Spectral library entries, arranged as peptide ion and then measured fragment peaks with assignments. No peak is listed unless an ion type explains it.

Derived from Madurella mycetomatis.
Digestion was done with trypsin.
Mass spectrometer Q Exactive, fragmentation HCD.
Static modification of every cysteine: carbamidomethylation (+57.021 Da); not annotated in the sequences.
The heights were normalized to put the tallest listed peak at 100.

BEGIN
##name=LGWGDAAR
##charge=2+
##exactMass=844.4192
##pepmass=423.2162
# Ion m/z, height, Ion
143.0814, 4, AA internal
143.1179, 15, a2
158.0924, 19, y1-17
159.0917, 100, immonium W
171.1128, 8, b2
175.1192, 57, y1
216.1135, 14, GW-28 internal
229.1294, 8, y2-17
244.1100, 10, GW internal
246.1555, 7, y2
300.1670, 8, y3-17
301.1318, 5, GWG internal
315.1290, 4, GDAA internal
317.1931, 79, y3
329.6510, 17, y6-17^2+
416.1561, 5, GWGD internal
432.2213, 12, y4
471.2344, 4, y5-18
472.2159, 5, y5-17
489.2415, 93, y5
675.3236, 27, y6
732.3416, 79, y7
END
Confidence in the match: very high

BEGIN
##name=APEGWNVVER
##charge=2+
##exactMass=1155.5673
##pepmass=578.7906
# Ion m/z, height, Ion
141.1019, 30, a2
157.1080, 6, y1-18
158.0922, 13, y1-17
159.0917, 25, immonium W
169.0973, 27, b2
175.1197, 49, y1
403.2298, 19, y3
502.3014, 16, y4
616.3403, 38, y5
802.4174, 25, y6
859.4436, 100, y7
970.4709, 28, y8-18
988.4884, 79, y8
END
Confidence in the match: very high

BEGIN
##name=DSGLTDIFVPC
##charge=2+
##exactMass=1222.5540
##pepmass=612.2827
# Ion m/z, height, Ion
179.0485, 53, y1
185.0556, 12, b2-18
201.1232, 8, DI-28 internal
229.1187, 5, DI internal
242.0765, 8, b3-18
260.0874, 10, b3
276.1010, 100, y2
474.2203, 5, b5
571.2399, 7, b6-18
589.2415, 7, b6
END
Confidence in the match: very high

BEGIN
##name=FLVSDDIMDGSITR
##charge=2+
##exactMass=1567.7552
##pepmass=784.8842
# Ion m/z, height, Ion
158.0923, 3, y1-17
159.1127, 3, VS-28 internal
169.0973, 3, VS-18 internal
175.1186, 14, y1
185.1645, 5, LV-28 internal
187.1070, 6, VS internal
201.1239, 3, SI internal
203.0654, 2, SD internal
213.1593, 3, LV internal
215.1395, 3, IT internal
229.1183, 3, DI internal
233.1643, 100, a2
259.1404, 8, y2-17
261.1590, 62, b2
276.1662, 6, y2
284.1240, 2, VSD-18 internal
300.1922, 2, LVS internal
302.1334, 3, VSD internal
318.0931, 15, SDD internal
344.1460, 2, DDI internal
360.2275, 3, b3
389.2499, 3, y3
417.1613, 8, VSDD internal
431.1740, 6, SDDI internal
476.2846, 3, y4
515.2923, 4, y5-18
533.3034, 91, y5
631.3032, 4, y6-17
648.3306, 20, y6
779.3696, 41, y7
892.4548, 34, y8
990.4589, 2, y9-17
1007.4797, 26, y9
1105.4889, 2, y10-17
1122.5066, 18, y10
1191.5382, 6, y11-18
1192.5203, 4, y11-17
1209.5392, 62, y11
1290.5962, 3, y12-18
1308.6078, 38, y12
END
Confidence in the match: very high

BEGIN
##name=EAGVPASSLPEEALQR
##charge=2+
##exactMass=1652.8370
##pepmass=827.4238
# Ion m/z, height, Ion
141.1023, 4, PA-28 internal
169.0968, 12, PA internal
173.0917, 6, a2
175.1194, 14, y1
183.0767, 31, b2-18
197.1274, 5, VP internal
201.0871, 7, b2
227.1032, 9, PE internal
240.0974, 10, b3-18
256.1293, 11, PAS internal
258.1082, 26, b3
487.2991, 15, y4
616.3407, 9, y5
842.4368, 56, y7
1042.5620, 7, y9
1200.6215, 17, y11
1297.6732, 100, y12
END
Confidence in the match: very high